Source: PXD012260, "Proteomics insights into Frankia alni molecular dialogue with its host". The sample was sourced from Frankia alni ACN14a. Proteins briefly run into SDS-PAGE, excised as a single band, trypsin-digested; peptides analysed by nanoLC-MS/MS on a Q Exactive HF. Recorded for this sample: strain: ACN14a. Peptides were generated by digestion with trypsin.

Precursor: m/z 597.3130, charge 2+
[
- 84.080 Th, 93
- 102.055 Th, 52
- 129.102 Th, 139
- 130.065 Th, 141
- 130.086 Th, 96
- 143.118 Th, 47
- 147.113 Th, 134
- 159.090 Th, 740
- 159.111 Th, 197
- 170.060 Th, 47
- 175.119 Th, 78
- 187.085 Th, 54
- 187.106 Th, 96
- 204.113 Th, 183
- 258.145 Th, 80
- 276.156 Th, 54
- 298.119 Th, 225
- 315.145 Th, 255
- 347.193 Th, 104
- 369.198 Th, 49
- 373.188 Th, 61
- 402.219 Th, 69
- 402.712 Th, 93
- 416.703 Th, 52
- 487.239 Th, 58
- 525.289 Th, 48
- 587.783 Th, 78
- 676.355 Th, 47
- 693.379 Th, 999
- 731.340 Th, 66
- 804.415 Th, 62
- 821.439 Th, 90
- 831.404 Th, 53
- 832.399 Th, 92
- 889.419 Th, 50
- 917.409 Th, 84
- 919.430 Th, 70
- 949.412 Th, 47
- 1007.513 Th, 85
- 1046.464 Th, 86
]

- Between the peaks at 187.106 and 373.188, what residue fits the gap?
  Subtraction gives 186.082, which matches the residue mass of tryptophan (W) (186.079).

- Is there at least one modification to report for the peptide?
  No modification to report.

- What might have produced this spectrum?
  SVWQPAGVHGR
Confidence: 99%

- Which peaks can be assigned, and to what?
  159.090 Imm-W; 159.111 a2; 175.119 y1; 187.106 b2; 315.145 internal WQ; 347.193 y7^2+; 369.198 y3; 373.188 b3; 402.712 y8-NH3^2+; 525.289 y5; 676.355 y7-NH3; 693.379 y7; 804.415 y8-NH3; 821.439 y8; 1007.513 y9